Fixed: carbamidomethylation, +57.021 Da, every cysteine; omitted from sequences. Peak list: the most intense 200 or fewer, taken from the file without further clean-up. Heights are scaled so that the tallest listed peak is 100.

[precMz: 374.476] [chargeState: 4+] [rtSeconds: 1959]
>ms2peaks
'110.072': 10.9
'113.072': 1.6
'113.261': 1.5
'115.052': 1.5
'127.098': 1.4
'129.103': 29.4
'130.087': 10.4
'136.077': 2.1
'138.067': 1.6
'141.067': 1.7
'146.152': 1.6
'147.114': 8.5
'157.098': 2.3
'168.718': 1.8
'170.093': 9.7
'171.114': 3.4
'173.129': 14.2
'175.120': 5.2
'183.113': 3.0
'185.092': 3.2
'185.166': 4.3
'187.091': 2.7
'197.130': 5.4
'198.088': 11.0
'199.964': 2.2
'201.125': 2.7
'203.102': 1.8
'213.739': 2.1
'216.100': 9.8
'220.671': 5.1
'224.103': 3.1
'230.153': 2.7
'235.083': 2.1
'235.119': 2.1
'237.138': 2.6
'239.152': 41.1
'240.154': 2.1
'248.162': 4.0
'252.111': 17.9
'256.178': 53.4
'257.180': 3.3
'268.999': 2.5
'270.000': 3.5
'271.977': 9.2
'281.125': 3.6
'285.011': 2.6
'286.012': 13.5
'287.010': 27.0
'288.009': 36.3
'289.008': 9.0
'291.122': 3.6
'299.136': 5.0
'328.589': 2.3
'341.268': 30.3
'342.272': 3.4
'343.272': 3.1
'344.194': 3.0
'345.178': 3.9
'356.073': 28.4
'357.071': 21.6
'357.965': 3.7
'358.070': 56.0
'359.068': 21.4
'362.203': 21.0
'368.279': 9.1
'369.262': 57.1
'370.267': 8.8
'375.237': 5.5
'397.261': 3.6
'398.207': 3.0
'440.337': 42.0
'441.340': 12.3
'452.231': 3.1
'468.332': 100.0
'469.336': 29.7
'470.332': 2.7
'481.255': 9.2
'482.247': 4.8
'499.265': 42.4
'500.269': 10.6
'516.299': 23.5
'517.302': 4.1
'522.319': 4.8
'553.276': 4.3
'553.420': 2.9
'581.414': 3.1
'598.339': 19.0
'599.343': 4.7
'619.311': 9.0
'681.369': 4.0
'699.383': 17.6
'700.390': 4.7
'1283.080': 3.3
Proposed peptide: VRIVLGGTTVHNTK
Assignment confidence: 0.99
Calculated monoisotopic mass: 1493.8678 Da; Intensity explained: 63%; Measured neutral mass: 1493.875 Da
Assigned peaks: 147.11 [y1]; 248.16 [y2]; 362.20 [y3]; 499.27 [y4]; 598.34 [y5]; 699.38 [y6]; 256.18 [b2]; 369.26 [b3]; 468.33 [b4]; 581.41 [b5]; 129.10 [y1-H2O]; 130.09 [y1-NH3]; 230.15 [y2-H2O]; 344.19 [y3-H2O]; 345.18 [y3-NH3]; 481.26 [y4-H2O]; 681.37 [y6-H2O]; 239.15 [b2-NH3]; 341.27 [a3]; 440.34 [a4]; 553.42 [a5]; 115.05 [int(GG)]; 171.11 [int(LG)]; 173.13 [int(TV-CO)]; 183.11 [int(TV-H2O)]; 185.09 [int(TT-H2O)]; 198.09 [int(NT-H2O)]; 201.13 [int(TV)]; 203.10 [int(TT)]; 216.10 [int(NT)]; 237.14 [int(VH)]; 252.11 [int(HN)]; 452.23 [int(TVHN)]; 110.07 [immonium H]; 240.15 [b2-NH3 isotope]; 257.18 [b2 isotope]; 342.27 [a3 isotope]; 370.27 [b3 isotope]; 441.34 [a4 isotope]; 469.34 [b4 isotope]; 500.27 [y4 isotope]; 599.34 [y5 isotope]; 700.39 [y6 isotope]

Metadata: The sample derives from Homo sapiens. Precursor fragmentation: HCD.